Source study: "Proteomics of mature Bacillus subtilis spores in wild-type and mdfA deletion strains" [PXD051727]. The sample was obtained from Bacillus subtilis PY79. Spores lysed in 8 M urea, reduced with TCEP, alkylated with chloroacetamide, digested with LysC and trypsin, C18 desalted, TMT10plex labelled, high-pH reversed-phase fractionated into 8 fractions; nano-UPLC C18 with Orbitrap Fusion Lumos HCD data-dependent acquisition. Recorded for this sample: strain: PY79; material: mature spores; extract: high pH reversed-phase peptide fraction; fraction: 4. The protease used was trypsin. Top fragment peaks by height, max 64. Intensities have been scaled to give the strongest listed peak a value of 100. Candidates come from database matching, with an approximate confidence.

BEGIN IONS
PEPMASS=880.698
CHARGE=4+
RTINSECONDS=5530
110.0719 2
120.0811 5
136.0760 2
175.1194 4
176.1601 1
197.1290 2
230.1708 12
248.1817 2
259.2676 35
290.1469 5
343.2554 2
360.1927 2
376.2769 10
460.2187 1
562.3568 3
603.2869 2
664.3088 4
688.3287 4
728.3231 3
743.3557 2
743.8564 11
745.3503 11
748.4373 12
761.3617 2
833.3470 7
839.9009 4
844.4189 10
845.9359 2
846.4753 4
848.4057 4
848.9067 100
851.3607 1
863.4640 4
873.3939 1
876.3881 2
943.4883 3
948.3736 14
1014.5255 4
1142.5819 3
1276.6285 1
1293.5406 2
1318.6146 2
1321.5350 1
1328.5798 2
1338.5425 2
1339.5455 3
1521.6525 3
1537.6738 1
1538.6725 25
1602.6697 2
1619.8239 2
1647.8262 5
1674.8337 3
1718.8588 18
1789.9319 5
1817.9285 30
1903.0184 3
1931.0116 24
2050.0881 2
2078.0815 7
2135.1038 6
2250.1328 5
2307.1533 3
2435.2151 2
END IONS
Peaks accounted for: 175.1194 (y1), 290.1469 (y2), 688.3287 (y6), 745.3503 (y7), 844.4189 (y8), 943.4883 (y9), 1014.5255 (y10), 1142.5819 (y12), 343.2554 (b1), 846.4753 (b6), 1276.6285 (b9), 1647.8262 (b12), 1718.8588 (b13), 1817.9285 (b14), 1931.0116 (b15), 2078.0815 (b16), 2135.1038 (b17), 2250.1328 (b18), 2307.1533 (b19), 2435.2151 (b21), 728.3231 (y7-NH3), 1619.8239 (a12), 1789.9319 (a14), 1903.0184 (a15), 2050.0881 (a16), 120.0811 (F immonium), 230.1708 (intact tag)
First choice: (tmt)-LSSITDWEDRNTAVLFGDGAGAAVVGPVSDDR [almost certain, 99%]
Elemental formula: C149[13C]4H240N41[15N]O53 | Bonds covered: 20 of 31 | Residues whose order the peaks leave open: S2-D6, W7-D9, R10-T12, P27-D30